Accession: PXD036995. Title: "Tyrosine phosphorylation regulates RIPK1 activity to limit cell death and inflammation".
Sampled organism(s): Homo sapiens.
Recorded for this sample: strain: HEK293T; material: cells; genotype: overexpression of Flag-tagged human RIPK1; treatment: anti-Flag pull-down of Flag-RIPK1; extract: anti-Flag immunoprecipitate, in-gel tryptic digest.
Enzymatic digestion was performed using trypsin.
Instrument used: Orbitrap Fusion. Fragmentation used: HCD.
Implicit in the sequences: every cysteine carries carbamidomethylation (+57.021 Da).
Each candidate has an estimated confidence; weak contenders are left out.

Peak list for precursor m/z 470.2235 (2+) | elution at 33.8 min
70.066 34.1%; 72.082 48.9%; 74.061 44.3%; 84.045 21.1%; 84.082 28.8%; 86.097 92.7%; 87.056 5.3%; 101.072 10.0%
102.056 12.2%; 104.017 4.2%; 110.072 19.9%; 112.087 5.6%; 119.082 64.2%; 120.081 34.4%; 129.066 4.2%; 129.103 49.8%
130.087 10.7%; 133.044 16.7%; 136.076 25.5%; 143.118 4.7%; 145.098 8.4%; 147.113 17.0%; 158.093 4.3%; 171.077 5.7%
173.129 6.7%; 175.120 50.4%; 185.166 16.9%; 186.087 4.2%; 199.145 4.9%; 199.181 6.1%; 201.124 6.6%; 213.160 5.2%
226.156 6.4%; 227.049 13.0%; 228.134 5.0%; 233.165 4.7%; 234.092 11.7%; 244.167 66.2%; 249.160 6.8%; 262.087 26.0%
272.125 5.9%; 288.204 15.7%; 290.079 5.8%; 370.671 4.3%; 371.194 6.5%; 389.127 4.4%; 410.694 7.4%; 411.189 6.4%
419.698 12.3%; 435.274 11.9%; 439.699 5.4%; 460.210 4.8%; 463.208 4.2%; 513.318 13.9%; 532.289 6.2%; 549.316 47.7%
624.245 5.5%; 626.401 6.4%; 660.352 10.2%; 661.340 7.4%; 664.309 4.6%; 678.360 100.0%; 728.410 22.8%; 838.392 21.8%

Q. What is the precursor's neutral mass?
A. 938.432 Da, calculated as (m/z − 1.00728) × 2.

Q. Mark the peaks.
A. 678.360 -> y5; 86.097 -> imm(L/I); 175.120 -> y1; 549.316 -> y4; 74.061 -> a1; 120.081 -> imm(F); 262.087 -> b2; 838.392 -> y6; 84.045 -> imm(E-H2O); 133.044 -> imm(C(cam)); 288.204 -> y2; 419.698 -> y6++; 102.056 -> imm(E); 435.274 -> y3; 234.092 -> a2; 660.352 -> y5-H2O; 410.694 -> y6-H2O++; 661.340 -> y5-NH3; 411.189 -> y6-NH3++; 532.289 -> y4-NH3; 290.079 -> internal CE; 112.087 -> imm(R-NH3); 87.056 -> imm(N); 158.093 -> y1-NH3

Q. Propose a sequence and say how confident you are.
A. TCENFIR (99%)

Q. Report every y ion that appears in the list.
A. y1, y2, y3, y4, y5 and y6.

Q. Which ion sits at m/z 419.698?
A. m/z 419.698 corresponds to y6++, i.e. the last 6 residues (CENFIR), charge 2+.

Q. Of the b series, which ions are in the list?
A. b2.

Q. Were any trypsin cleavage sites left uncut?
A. None were missed.